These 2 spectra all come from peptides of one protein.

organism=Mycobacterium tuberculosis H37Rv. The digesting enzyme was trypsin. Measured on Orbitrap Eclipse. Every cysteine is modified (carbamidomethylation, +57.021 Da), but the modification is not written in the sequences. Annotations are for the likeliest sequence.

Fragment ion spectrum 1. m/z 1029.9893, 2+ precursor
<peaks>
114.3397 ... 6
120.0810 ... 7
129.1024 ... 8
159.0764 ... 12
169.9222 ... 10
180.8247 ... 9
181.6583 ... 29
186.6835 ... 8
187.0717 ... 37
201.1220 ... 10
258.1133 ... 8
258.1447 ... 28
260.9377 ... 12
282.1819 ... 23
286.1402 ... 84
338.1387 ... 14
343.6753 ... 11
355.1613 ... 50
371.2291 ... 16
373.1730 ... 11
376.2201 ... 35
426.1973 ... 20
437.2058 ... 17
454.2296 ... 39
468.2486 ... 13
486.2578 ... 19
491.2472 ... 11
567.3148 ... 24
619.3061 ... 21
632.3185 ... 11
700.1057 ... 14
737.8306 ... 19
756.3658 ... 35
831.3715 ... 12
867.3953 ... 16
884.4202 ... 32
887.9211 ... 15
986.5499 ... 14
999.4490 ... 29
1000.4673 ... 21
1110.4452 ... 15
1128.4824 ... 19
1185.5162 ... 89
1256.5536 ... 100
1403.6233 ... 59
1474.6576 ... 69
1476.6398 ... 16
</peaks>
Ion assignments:
- 1256.55: y12+
- 1185.52: y11+
- 286.14: b3+
- 1474.66: y14+
- 1403.62: y13+
- 187.07: b2+
- 756.37: y7+
- 376.22: y4+
- 884.42: y8+
- 999.45: y9+
- 258.14: a3+
- 567.31: b6-H2O+
- 619.31: y6+
- 737.83: y14++
- 486.26: b5+
- 867.40: y8-NH3+
- 371.23: int. LSVA
- 468.25: b5-H2O+
- 159.08: a2+
- 491.25: y5+
- 201.12: y2-NH3+
- 129.10: y1-H2O+
- 120.08: immonium F
Best match: GEVLSVAFAGEDQHQDTGAK, probability 95%

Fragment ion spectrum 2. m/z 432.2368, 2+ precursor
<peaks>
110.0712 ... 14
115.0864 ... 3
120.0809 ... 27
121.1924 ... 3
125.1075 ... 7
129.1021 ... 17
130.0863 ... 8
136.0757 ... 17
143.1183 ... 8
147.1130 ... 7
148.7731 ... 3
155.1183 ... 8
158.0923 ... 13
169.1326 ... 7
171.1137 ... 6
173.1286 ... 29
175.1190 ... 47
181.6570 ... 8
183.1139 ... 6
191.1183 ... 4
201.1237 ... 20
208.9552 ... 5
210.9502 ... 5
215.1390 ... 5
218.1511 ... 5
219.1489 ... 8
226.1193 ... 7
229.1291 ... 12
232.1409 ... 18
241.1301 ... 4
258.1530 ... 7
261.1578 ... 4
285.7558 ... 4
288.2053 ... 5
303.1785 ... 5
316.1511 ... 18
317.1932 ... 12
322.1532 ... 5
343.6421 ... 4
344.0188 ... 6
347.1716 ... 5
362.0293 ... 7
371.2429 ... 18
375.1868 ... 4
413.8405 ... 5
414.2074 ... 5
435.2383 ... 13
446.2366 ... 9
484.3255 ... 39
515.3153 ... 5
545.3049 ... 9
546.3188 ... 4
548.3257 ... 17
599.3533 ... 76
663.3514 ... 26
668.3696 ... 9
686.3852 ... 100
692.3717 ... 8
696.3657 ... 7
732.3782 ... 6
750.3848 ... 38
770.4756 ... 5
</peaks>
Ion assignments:
- 686.39: y6-CH4SO+
- 599.35: y5-CH4SO+
- 175.12: y1+
- 484.33: y4-CH4SO+
- 750.38: y6+
- 173.13: a2+
- 663.35: y5+
- 201.12: b2+
- 371.24: y3-CH4SO+
- 316.15: b3+
- 548.33: y4+
- 435.24: y3+
- 158.09: y1-NH3+
- 183.11: b2-H2O+
- 732.38: y6-H2O+
- 322.15: y2+
Best match: LSDLLM[Oxidation]R, probability 99%

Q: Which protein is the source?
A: Iron-sulfur cluster assembly SufBD family protein Rv1461 (Rv1461, P9WFP7).

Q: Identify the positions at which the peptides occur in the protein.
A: LSDLLMR (471-477), GEVLSVAFAGEDQHQDTGAK (692-711).

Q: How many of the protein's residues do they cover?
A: Coverage 3% (27/846 residues).